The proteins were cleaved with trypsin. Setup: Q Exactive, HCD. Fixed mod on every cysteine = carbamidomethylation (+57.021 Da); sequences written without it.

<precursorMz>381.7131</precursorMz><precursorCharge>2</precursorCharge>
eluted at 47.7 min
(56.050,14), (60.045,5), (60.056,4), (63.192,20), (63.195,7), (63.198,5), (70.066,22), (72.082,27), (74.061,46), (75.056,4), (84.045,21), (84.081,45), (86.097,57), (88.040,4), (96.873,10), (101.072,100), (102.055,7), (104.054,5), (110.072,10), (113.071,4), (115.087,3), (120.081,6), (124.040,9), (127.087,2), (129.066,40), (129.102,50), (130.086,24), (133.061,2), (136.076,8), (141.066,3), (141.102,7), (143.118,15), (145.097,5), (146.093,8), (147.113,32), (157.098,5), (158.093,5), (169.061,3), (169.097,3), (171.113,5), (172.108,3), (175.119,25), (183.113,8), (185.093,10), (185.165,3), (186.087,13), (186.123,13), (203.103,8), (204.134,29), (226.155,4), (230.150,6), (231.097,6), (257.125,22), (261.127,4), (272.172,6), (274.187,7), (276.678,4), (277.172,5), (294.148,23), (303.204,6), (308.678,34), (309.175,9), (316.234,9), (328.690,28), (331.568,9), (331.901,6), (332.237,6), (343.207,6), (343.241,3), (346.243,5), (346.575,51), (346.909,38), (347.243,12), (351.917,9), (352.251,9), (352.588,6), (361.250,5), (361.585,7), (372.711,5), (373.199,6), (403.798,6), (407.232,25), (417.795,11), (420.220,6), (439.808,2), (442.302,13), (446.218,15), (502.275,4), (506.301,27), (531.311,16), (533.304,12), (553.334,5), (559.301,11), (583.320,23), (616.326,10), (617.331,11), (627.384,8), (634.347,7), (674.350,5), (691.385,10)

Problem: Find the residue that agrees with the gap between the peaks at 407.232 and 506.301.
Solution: The difference is 99.069, which corresponds to valine (V), residue mass 99.068.

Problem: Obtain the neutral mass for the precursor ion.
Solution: Subtract 1.00728 from the m/z and multiply the result by 2: 761.412 Da.

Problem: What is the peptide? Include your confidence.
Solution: AGQVLM[+15.9949]K
Est. probability: 99%

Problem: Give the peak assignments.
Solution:
y1: 147.113
y2: 294.148
y3: 407.232
y4: 506.301
y6: 691.385
b2: 129.066
b3: 257.125
y1-H2O: 129.102
y1-NH3: 130.086
y2-CH4SO: 230.150
y4-CH4SO: 442.302
y5-NH3: 617.331
y6-CH4SO: 627.384
y6-NH3: 674.350
a2: 101.072
prec-H2O++: 372.711
prec-NH3++: 373.199
immonium V: 72.082
immonium Q-NH3: 84.045
immonium K-NH3: 84.081
immonium L/I: 86.097
immonium M: 104.054

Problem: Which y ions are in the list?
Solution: y1, y2, y3, y4 and y6.

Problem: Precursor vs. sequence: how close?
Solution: Against the calculated m/z of 381.7126, the error is +1.4 ppm.

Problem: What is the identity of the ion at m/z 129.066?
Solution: The peak at m/z 129.066 is the ion b2, which here means the first 2 residues (AG), charge 1+.

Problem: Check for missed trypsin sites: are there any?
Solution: None were missed.